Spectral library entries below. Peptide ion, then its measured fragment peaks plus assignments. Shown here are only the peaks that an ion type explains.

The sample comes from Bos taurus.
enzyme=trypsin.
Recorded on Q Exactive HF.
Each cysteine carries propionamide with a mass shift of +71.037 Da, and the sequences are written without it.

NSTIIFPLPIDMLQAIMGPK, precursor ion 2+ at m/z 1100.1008
1523.828 100 (y14)
398.202 62 (b4-H2O)
285.119 48 (b3-H2O)
1313.694 47 (y12)
416.211 33 (b4)
1670.900 29 (y15)
303.128 17 (b3)
202.081 15 (b2)
529.295 15 (b5)
616.346 12 (y6)
988.527 12 (y9)
744.402 11 (y7)
1103.548 10 (y10)
215.138 9 (internal-TI)
358.212 9 (internal-IFP)
211.143 8 (internal-PL)
511.282 7 (b5-H2O)
197.129 7 (internal-TI-H2O)
1783.966 7 (y16)
657.347 7 (y12^2)
432.227 7 (y4)
275.135 5 (a3)
183.148 5 (internal-PL-CO)
Confidence: 0.99

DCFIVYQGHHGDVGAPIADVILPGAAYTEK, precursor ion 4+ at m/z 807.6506
836.406 100 (y8)
1033.972 56 (b19^2)
835.872 37 (b15^2)
1084.005 22 (b20^2 iso1)
418.711 21 (y8^2)
397.208 21 (internal-PIAD)
1083.505 15 (b20^2)
949.500 15 (y9)
1670.744 13 (b15)
940.946 11 (b17^2)
739.363 10 (y7)
1062.584 8 (y10)
976.454 6 (b18^2)
437.149 6 (b3)
297.155 5 (internal-PGAA)
550.233 5 (b4)
818.400 5 (y8-H2O)
460.221 4 (internal-PGAAY)
540.268 4 (y4)
884.400 4 (b16^2)
377.203 4 (y3)
475.250 4 (y9^2)
1140.049 4 (b21^2)
290.079 4 (b2)
226.119 3 (internal-GAP)
649.297 3 (b5)
682.336 3 (y6)
282.181 3 (internal-API)
496.273 3 (internal-PIADV)
1542.689 3 (b13)
Confidence: 0.99

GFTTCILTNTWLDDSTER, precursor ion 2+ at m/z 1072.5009
1450.689 100 (y12)
1337.597 97 (y11)
1236.542 43 (y10)
492.239 41 (y4)
1021.448 40 (y8)
1563.755 39 (y13)
607.271 33 (y5)
722.285 32 (y6)
835.372 30 (y7)
1105.543 22 (b10-H2O)
175.119 21 (y1)
1433.681 20 (y12-NH3)
389.181 20 (b4-H2O)
1122.508 19 (y9)
401.221 15 (internal-CIL)
276.098 13 (internal-TC)
Confidence: 0.99

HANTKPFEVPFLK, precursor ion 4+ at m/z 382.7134
504.318 100 (y4)
245.128 99 (internal-PF)
217.133 99 (internal-PF-CO)
252.662 58 (y4^2)
463.229 50 (b8^2)
129.102 44 (y1-H2O)
110.071 41 (imm(H))
260.197 41 (y2)
209.104 32 (b2)
120.081 31 (imm(F))
407.266 30 (y3)
398.706 29 (b7^2)
147.113 29 (y1)
424.193 24 (b4)
374.171 22 (internal-PFE)
358.214 21 (internal-PFL)
406.183 17 (b4-H2O)
454.227 14 (b8-H2O^2)
389.702 13 (b7-H2O^2)
305.136 12 (b3-H2O)
130.086 11 (y1-NH3)
Confidence: 0.99